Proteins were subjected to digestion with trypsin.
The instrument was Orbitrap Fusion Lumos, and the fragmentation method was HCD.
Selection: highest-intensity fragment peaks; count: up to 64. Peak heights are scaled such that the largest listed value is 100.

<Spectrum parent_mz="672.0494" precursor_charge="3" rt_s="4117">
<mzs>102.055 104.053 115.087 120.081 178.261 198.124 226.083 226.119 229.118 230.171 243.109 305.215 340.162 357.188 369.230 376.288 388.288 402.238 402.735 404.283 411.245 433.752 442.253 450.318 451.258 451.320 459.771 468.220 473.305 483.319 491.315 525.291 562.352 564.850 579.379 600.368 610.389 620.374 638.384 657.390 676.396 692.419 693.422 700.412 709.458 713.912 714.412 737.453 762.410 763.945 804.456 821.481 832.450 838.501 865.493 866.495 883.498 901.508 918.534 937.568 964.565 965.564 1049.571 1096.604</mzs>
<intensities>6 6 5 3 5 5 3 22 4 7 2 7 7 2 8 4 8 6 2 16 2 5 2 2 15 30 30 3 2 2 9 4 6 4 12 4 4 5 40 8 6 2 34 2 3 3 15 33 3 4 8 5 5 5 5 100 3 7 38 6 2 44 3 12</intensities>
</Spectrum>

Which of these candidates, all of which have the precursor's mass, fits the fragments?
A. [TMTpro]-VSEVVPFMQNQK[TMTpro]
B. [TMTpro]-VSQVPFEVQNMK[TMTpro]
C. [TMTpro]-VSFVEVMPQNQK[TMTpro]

C, i.e. [TMTpro]-VSFVEVMPQNQK[TMTpro]. Per candidate, the matched b and y ions number 8 for A, 4 for B and 17 for C.

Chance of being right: 0.99
Peak annotations:
mz,ion
102.055,immonium E
104.053,immonium M
120.081,immonium F
198.124,PQ-CO internal
226.119,PQ internal
229.118,VE internal
243.109,QN internal
305.215,whole tag
340.162,PQN internal
376.288,a1+
402.735,y4-NH3++
404.283,b1+
411.245,y4++
451.258,y5-NH3++
451.320,y1+
459.771,y5++
468.220,PQNQ internal
473.305,b2-H2O+
491.315,b2+
525.291,y6++
562.352,y2-NH3+
579.379,y2+
610.389,a3+
620.374,b3-H2O+
638.384,b3+
676.396,y3-NH3+
693.422,y3+
709.458,a4+
737.453,b4+
762.410,y10++
804.456,y4-NH3+
821.481,y4+
838.501,a5+
866.495,b5+
901.508,y5-NH3+
918.534,y5+
937.568,a6+
965.564,b6+
1049.571,y6+
1096.604,b7+